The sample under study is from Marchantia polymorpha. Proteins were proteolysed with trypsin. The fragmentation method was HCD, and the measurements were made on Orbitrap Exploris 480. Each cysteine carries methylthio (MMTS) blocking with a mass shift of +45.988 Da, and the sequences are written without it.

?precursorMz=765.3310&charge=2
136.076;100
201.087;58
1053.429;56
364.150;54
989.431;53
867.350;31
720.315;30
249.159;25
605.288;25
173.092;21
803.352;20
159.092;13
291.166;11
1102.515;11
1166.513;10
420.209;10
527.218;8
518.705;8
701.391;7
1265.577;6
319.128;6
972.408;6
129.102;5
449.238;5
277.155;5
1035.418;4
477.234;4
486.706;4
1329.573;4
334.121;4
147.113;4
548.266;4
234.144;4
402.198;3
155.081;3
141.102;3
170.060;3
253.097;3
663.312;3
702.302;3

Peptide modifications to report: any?
Yes. Mods: oxidation on M6.

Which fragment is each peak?
147.113: y1 +K, 234.144: y2 +S, 291.166: y3 +G, 420.209: y4 +E, 548.266: y5 +Q, 605.288: y6 +G, 720.315: y7 +D, 867.350: y8 +M(ox), 1053.429: y9 +W, 527.218: y9^2+, 1166.513: y10 +I, 1329.573: y11 +Y, 201.087: b2 +AE, 364.150: b3 +Y, 477.234: b4 +I, 663.312: b5 +W, 129.102: y1-H2O, 402.198: y4-H2O, 702.302: y7-H2O, 803.352: y8-CH4SO, 989.431: y9-CH4SO, 1035.418: y9-H2O, 518.705: y9-NH3^2+, 1102.515: y10-CH4SO, 1265.577: y11-CH4SO, 173.092: a2, 449.238: a4, 249.159: int YI-CO, 277.155: int YI, 334.121: int WM(ox), 136.076: imm(Y), 159.092: imm(W)

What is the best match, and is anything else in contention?
AEYIWM(ox)DGQEGSK
Est. probability: 99%

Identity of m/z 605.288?
m/z 605.288 is assigned as y6, that is, the last 6 residues (GQEGSK), charge 1+.

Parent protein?
Glutamine synthetase (AXG93_2899s1310, A0A176VCM0), residues 91 to 103; the same sequence is also encoded elsewhere (other genes: 1).

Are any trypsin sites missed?
Missed sites: 0.